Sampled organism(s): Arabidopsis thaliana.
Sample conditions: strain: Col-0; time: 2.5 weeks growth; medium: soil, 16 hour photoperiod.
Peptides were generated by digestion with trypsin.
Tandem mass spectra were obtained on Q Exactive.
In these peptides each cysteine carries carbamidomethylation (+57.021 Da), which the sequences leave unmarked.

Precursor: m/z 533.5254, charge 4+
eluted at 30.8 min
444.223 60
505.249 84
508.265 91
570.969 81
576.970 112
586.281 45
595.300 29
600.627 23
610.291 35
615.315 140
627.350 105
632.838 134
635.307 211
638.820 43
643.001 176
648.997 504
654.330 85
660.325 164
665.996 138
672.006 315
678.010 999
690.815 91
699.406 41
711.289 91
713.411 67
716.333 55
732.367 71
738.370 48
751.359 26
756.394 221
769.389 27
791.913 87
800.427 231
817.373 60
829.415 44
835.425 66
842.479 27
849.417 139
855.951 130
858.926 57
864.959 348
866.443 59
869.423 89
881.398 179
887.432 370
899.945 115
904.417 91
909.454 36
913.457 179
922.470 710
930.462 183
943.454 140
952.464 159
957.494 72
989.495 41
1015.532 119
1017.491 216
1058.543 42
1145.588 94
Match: VSTDESDRLLKMEETLHK (prob. 0.99)
Precursor mass error: +4.6 ppm
Bond coverage: 10 of 17
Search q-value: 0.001
Order not shown by the fragments: S6-D7, R8-L10, E14-K18
Fragment matches:
y7^2+	444.22
y8^2+	508.27
y14^3+	576.97
y15^3+	615.32
y5	627.35
y16^3+	649.00
y17^3+	678.01
y11^2+	699.41
y6	756.39
y13-NH3^2+	791.91
y13^2+	800.43
y14-H2O^2+	855.95
b15-H2O^2+	858.93
y14^2+	864.96
y7-H2O	869.42
y7	887.43
y15-H2O^2+	913.46
y15^2+	922.47
y8	1015.53